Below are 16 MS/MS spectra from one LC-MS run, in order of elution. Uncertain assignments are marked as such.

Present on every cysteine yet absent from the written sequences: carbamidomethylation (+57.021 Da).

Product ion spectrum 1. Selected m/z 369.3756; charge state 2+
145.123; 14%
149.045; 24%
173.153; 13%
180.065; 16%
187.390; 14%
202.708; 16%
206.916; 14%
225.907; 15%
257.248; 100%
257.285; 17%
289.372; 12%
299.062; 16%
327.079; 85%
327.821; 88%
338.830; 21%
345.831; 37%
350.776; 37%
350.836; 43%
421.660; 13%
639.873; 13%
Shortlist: unidentified

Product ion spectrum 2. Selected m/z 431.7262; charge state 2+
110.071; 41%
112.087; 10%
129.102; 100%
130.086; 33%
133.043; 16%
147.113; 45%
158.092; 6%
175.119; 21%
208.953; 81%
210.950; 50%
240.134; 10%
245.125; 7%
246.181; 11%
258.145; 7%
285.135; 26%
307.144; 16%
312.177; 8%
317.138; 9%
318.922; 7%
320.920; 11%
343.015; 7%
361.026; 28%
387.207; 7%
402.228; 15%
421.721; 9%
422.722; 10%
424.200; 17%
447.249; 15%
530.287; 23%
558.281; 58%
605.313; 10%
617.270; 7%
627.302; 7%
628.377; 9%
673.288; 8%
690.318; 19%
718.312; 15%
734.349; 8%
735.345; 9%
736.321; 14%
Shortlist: {"KMNQDVK": "50%", "something else": "50%"}
Fragment ions: 129.102 y1-H2O, 147.113 y1, 130.086 y1-NH3, 246.181 y2, 422.722 precursor-H2O^2, 734.349 y6, 617.270 b5

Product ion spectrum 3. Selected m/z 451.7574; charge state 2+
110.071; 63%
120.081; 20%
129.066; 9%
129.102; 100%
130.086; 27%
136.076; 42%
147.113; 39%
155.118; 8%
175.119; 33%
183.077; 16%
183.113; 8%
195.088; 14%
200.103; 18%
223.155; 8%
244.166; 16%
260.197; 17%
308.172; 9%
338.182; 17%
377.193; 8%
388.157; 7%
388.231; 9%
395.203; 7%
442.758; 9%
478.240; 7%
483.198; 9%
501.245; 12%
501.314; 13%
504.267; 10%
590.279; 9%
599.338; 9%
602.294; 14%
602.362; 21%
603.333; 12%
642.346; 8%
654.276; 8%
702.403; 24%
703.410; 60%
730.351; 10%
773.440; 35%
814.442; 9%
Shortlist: {"AQTTLNVR": "95%"}
Modifications: none | Formula: C37H67N13O13 | Error: +2.3 ppm | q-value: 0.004
Fragment ions: 703.410 y6, 175.119 y1, 602.362 y5, 200.103 b2, 183.077 b2-NH3, 501.314 y4, 814.442 y7-NH3, 388.231 y3

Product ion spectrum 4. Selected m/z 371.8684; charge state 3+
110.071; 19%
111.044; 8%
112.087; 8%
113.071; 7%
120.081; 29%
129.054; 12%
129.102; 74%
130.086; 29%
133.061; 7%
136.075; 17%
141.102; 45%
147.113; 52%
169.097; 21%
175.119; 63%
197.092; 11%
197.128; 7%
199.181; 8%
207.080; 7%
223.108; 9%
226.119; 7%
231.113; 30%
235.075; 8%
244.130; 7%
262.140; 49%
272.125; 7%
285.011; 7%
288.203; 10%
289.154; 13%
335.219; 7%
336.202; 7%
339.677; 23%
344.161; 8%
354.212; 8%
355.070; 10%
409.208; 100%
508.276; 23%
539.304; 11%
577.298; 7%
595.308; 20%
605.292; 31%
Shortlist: {"KEPLNDELR": "30%", "something else": "70%"}
Fragment ions: 175.119 y1, 169.097 b3-H2O^2, 288.203 y2, 112.087 immonium R-NH3

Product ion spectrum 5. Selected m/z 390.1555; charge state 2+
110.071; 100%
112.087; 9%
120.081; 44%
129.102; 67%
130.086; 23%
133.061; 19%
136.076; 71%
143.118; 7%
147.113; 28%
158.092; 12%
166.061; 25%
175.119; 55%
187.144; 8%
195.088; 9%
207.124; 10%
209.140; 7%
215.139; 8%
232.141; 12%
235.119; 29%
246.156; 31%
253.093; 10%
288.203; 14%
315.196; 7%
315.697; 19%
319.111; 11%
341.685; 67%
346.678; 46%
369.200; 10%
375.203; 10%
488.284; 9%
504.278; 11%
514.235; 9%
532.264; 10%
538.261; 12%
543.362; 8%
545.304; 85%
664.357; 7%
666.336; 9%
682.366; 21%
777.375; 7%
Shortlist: not identified

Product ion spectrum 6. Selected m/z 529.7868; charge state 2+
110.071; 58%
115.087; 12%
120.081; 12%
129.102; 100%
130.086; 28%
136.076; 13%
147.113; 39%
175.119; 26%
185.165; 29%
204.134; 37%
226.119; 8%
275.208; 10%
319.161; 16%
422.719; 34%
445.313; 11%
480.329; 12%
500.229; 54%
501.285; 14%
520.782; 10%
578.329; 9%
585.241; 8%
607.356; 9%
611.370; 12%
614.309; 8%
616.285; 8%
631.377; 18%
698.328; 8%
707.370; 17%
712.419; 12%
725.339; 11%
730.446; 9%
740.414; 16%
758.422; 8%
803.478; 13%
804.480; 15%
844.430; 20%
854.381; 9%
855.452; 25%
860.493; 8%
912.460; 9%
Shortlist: {"GLPAIKCDGK": "70%", "something else": "30%"}
Fragment ions: 129.102 y1-H2O, 147.113 y1, 204.134 y2, 130.086 y1-NH3, 740.414 b7, 319.161 y3, 712.419 a7, 520.782 precursor-H2O^2, 912.460 b9
Apparently also in the isolation window: RPMDPQEVADGLKK/3 at m/z 528.61, with 275.208 y2, 445.313 y4, 500.229 b4, 631.377 y6, 725.339 b6, 730.446 y7, 854.381 b7

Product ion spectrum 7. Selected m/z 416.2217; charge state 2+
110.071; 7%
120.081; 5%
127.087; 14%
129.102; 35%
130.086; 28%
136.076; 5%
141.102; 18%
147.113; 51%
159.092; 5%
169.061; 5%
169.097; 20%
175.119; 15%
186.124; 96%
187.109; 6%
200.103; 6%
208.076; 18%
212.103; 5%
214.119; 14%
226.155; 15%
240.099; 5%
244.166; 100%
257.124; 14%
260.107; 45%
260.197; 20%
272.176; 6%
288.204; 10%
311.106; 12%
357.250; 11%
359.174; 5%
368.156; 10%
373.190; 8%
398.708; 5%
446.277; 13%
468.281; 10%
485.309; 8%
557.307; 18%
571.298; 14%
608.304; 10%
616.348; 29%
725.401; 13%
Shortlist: {"EGAQWLK": "60%", "something else": "40%"}
Fragment ions: 147.113 y1, 129.102 y1-H2O, 130.086 y1-NH3, 260.197 y2, 557.307 y4-NH3, 257.124 internal GAQ, 446.277 y3, 368.156 b4-H2O, 169.061 b2-H2O, 240.099 b3-H2O, 159.092 immonium W

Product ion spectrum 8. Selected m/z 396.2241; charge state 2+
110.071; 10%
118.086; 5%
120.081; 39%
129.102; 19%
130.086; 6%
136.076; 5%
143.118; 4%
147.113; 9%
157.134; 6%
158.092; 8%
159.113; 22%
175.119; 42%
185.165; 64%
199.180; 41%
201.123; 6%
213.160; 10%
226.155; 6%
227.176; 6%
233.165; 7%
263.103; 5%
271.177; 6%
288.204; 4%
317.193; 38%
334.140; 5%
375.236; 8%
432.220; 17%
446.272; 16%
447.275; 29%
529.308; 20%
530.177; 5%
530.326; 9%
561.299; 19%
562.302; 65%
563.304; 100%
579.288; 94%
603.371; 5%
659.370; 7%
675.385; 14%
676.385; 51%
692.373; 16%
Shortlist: {"VIFDAAR": "90%"}
Modifications: none | Formula: C36H58N10O10 | Error: -0.1 ppm | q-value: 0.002
Fragment ions: 579.288 y5, 185.165 a2, 175.119 y1, 120.081 immonium F, 317.193 y3, 432.220 y4, 692.373 y6, 213.160 b2, 158.092 y1-NH3, 334.140 internal FDA

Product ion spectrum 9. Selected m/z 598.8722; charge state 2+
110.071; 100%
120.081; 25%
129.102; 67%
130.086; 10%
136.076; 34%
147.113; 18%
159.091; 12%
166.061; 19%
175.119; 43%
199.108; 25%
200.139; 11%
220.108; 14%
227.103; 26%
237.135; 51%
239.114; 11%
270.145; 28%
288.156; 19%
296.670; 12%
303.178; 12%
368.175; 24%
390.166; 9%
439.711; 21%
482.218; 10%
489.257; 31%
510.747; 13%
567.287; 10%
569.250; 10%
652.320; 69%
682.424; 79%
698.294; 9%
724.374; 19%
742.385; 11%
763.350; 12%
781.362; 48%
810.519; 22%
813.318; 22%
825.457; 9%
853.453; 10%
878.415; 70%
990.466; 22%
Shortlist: {"SSLVKPIVTPR": "75%", "something else": "25%"}
Fragment ions: 682.424 y6, 175.119 y1, 270.145 b3-H2O, 810.519 y7, 288.156 b3
Apparently also in the isolation window: VHMNSEDTPEYWQR/3 at m/z 597.93, with 237.135 b2, 303.178 y2, 368.175 b3, 482.218 b4, 489.257 y3, 569.250 b5, 652.320 y4, 698.294 b6, 781.362 y5, 813.318 b7, 878.415 y6

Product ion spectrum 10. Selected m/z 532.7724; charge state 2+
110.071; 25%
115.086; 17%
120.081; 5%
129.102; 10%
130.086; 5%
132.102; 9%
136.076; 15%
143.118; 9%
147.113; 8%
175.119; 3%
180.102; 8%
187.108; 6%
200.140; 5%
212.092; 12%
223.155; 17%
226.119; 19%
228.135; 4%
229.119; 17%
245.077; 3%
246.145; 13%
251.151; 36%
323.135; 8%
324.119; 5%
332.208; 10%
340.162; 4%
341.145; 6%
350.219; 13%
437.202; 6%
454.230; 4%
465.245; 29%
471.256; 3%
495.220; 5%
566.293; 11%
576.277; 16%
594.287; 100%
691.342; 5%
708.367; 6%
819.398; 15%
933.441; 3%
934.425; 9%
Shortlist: unknown

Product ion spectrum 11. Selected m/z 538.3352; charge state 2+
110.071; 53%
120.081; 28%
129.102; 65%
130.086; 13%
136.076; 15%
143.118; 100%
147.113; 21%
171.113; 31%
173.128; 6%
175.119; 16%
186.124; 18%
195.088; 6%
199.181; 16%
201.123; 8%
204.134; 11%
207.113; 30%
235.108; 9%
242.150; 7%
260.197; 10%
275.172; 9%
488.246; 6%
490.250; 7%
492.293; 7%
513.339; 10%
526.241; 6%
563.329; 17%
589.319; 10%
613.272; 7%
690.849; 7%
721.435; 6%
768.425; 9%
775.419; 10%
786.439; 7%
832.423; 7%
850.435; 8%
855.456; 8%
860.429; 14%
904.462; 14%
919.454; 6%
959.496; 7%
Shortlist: not identified

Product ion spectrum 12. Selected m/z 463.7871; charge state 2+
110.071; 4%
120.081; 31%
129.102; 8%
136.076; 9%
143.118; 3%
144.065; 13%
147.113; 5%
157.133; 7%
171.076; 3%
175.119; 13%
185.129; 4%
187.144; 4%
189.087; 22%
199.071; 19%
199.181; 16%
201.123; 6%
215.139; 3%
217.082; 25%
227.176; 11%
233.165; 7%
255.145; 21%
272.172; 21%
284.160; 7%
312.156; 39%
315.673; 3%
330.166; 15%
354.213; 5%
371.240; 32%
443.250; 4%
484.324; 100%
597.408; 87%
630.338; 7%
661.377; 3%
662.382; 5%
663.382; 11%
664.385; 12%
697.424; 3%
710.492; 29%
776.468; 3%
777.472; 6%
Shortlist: {"DTLLIVPR": "95%"}
Modifications: none | Formula: C42H75N11O12 | Error: -0.0 ppm | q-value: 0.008
Fragment ions: 484.324 y4, 597.408 y5, 312.156 b3-H2O, 371.240 y3, 710.492 y6, 217.082 b2, 189.087 a2, 272.172 y2, 255.145 y2-NH3, 199.071 b2-H2O, 199.181 internal LL-CO, 330.166 b3, 175.119 y1, 227.176 internal LL, 354.213 y3-NH3, 187.144 internal TL-CO, 443.250 b4, 215.139 internal TL

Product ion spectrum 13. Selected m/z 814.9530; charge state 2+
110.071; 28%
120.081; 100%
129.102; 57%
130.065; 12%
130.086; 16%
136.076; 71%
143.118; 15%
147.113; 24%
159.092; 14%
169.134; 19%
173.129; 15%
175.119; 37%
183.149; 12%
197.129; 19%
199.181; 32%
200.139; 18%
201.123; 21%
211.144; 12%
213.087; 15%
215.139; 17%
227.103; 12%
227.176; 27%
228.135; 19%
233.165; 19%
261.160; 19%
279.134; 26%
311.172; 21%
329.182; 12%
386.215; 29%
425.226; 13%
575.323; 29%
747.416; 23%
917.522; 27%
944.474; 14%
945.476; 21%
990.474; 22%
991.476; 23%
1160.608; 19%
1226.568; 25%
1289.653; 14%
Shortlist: {"ILLENEGITFLPGGR": "90%"}
Modifications: none | Formula: C74H121N19O22 | Error: -1.2 ppm | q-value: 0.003
Fragment ions: 120.081 immonium F, 175.119 y1, 199.181 a2, 386.215 y4, 227.176 b2, 917.522 y9, 747.416 y7, 1160.608 y11, 1289.653 y12

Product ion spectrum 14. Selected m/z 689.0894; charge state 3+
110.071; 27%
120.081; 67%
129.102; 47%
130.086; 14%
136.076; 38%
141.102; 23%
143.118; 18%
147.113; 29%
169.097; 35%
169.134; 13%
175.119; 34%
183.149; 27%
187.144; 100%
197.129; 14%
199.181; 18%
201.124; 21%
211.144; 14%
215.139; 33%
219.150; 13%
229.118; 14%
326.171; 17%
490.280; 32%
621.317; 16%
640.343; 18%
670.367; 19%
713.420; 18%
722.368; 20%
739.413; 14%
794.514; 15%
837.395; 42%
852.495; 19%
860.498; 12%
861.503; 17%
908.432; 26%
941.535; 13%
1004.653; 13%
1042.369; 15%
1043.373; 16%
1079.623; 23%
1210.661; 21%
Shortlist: {"AAHLAGVLAGVTPLPVIGIPAK": "55%", "something else": "45%"}
Fragment ions: 129.102 y1-H2O, 147.113 y1, 110.071 immonium H, 201.124 y2-NH3, 861.503 b10, 794.514 y8, 130.086 y1-NH3, 1004.653 y10

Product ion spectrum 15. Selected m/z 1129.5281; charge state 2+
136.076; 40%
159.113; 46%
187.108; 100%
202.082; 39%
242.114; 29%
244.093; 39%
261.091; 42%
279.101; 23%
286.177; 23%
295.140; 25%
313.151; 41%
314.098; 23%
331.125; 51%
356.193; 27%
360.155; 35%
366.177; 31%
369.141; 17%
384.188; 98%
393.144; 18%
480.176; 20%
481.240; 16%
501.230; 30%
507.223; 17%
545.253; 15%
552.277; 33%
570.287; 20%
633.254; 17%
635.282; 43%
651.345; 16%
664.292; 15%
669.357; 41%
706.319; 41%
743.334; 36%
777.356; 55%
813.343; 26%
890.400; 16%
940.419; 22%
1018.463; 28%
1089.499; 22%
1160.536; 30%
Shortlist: not identified

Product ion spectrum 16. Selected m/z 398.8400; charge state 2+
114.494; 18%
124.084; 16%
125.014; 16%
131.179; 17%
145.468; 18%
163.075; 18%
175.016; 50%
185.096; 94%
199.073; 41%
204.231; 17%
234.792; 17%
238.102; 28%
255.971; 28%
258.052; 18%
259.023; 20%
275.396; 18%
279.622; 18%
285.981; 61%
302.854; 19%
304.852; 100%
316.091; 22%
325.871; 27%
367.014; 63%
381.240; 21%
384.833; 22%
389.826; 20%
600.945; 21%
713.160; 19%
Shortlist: no peptide assigned

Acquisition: Digest: trypsin. The spectra come from Orbitrap Exploris 480, and fragmentation was by HCD.